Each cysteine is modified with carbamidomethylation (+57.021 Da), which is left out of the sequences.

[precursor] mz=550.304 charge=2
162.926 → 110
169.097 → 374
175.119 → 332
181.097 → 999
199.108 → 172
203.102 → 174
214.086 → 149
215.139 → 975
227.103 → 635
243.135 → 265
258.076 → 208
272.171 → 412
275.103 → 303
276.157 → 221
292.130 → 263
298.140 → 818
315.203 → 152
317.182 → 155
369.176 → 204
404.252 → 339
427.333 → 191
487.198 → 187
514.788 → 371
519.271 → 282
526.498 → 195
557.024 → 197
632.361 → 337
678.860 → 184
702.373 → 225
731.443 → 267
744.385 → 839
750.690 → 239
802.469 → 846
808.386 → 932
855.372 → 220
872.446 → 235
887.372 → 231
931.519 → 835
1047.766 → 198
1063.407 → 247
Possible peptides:
1. APEAVIDKEK (confidence 0.99)
Elemental formula: C48H82N12O17; Share of listed intensity explained: 34%; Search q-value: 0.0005; Measured neutral mass: 1098.593 Da
Peak labels: 802.469 is y7, 931.519 is y8, 298.140 is b3, 169.097 is b2, 514.788 is y9^2, 404.252 is y3, 632.361 is y5, 519.271 is y4, 731.443 is y6, 276.157 is y2, 369.176 is b4

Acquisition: Proteins were digested with trypsin. Spectra were acquired by HCD fragmentation; the instrument was Q Exactive.